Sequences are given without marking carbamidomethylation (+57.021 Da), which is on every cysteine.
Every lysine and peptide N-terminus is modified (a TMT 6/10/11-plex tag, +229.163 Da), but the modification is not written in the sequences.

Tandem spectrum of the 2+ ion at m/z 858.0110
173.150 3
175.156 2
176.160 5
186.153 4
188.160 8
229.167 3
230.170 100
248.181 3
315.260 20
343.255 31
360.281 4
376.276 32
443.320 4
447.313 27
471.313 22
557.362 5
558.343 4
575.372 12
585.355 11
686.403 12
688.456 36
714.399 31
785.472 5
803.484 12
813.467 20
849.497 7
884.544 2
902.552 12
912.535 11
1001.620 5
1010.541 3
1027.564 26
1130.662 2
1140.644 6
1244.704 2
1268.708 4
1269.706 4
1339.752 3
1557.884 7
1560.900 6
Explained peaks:
| m/z | ion |
|---|---|
| 376.276 | y1+ +K |
| 447.313 | y2+ +A |
| 575.372 | y3+ +Q |
| 688.456 | y4+ +L |
| 803.484 | y5+ +D |
| 902.552 | y6+ +V |
| 1001.620 | y7+ +V |
| 1130.662 | y8+ +E |
| 1244.704 | y9+ +N |
| 343.255 | b1+ +L |
| 471.313 | b2+ +Q |
| 585.355 | b3+ +N |
| 714.399 | b4+ +E |
| 813.467 | b5+ +V |
| 912.535 | b6+ +V |
| 1027.564 | b7+ +D |
| 1140.644 | b8+ +L |
| 1268.708 | b9+ +Q |
| 1339.752 | b10+ +A |
| 558.343 | y3-NH3+ |
| 785.472 | y5-H2O+ |
| 884.544 | y6-H2O+ |
| 1010.541 | b7-NH3+ |
| 315.260 | a1+ |
| 443.320 | a2+ |
| 557.362 | a3+ |
| 686.403 | a4+ |
| 849.497 | p-NH3++ |
| 230.170 | cleaved tag |
| 1269.706 | b9+ 13C |
Best hit: LQNEVVDLQAK
Certainty: confident
Mods: only the fixed ones
Error: +2.5 ppm
Bond coverage: 10 of 10
Protein's organism: Mus musculus
Observed mass: 1714.007 Da

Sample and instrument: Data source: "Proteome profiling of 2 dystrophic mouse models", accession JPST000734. The sample was obtained from Mus musculus. Experimental condition: strain: C57BL/6 background; material: tibialis anterior muscle; health: mixed: healthy and Duchenne muscular dystrophy models; multiplexed genotypes: wild type, mdx, mdx52 (3 mice each); fraction: IEF fraction 41. Digestion of the proteins employed trypsin. MS2 spectra: HCD, acquired on Q Exactive.